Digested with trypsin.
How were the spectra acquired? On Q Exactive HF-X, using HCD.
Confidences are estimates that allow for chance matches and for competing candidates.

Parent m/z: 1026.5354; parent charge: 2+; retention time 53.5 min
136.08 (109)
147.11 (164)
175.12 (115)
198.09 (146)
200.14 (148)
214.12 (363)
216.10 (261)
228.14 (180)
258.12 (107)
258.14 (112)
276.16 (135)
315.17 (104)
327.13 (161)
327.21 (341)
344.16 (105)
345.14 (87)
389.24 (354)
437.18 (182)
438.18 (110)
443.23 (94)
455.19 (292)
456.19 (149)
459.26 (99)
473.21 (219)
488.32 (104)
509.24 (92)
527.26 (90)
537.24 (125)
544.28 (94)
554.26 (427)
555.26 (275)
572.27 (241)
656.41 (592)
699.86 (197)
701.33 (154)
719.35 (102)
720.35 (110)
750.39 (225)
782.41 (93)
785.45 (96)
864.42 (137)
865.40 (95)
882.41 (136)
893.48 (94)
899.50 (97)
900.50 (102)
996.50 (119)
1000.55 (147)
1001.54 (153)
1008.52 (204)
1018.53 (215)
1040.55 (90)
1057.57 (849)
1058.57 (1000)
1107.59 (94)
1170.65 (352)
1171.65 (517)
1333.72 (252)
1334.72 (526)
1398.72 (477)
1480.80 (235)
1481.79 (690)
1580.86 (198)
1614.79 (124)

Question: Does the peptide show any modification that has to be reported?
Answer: Modifications to report: none.

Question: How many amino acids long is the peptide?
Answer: It has 19 residues.

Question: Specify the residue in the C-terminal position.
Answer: Residue: lysine (K).

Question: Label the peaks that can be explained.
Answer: 147.11: y(1); 276.16: y(2); 389.24: y(3); 488.32: y(4); 656.41: y(6); 785.45: y(7); 899.50: y(8); 1000.55: y(9); 1057.57: y(10); 1170.65: y(11); 1333.72: y(12); 1480.80: y(13); 345.14: b(4); 473.21: b(5); 572.27: b(6); 719.35: b(7); 882.41: b(8); 327.13: b(4)-H2O; 455.19: b(5)-H2O; 554.26: b(6)-H2O; 701.33: b(7)-H2O; 544.28: a(6); 198.09: internal GAS-H2O; 216.10: internal GAS; 315.17: internal SQV; 344.16: internal GASQ; 136.08: imm Y; 900.50: y(8) isotope; 1001.54: y(9) isotope; 1058.57: y(10) isotope

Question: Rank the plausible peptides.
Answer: EGASQVFYIGTNEPAVLEK
Confidence: 99%